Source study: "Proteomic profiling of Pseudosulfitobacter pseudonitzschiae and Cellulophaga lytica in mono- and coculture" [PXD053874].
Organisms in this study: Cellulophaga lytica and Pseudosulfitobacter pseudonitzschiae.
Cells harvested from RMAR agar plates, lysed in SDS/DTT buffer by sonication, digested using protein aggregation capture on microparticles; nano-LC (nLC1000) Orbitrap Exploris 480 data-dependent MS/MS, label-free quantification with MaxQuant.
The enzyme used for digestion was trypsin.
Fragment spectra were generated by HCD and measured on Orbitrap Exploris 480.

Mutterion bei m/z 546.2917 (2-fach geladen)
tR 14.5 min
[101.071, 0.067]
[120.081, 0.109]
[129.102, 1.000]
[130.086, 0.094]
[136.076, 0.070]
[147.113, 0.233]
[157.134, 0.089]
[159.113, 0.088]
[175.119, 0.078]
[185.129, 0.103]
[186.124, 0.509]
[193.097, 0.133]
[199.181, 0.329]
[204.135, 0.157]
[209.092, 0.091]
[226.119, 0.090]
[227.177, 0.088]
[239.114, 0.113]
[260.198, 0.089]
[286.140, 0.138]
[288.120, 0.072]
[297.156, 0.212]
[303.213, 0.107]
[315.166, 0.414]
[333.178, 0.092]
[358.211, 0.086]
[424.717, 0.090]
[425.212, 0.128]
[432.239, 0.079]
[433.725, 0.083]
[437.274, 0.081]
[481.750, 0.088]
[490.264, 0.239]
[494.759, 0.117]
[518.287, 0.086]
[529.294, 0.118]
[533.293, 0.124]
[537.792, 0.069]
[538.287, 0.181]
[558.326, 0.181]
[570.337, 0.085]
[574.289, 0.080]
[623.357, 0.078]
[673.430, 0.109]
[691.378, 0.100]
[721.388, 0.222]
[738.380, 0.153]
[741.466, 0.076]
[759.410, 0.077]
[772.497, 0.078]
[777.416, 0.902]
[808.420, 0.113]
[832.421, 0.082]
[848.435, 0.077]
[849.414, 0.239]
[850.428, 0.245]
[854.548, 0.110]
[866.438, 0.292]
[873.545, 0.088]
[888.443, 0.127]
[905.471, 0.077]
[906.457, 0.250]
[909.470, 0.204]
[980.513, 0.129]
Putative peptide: QPVSFTVGEK, 90%; or QPVSFTVEGK, 5%
The order of two neighbouring residues is in doubt.
Theoretical neutral mass: 1090.5659 Da; Precursor mass error: +2.7 ppm; Share of listed intensity explained: 23%; Cleavages seen: 4 of 9; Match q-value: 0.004; Stretches of unproven order: Q1-P2, V3-F5, T6-V7, G8-E9
Annotated peaks, taking the likeliest candidate:
101.071	a(1)
120.081	F immonium
129.102	y(1)-18
130.086	y(1)-17
147.113	y(1)
209.092	b(2)-17
226.119	b(2)
315.166	y(3)-18
333.178	y(3)
533.293	y(5)
759.410	b(7)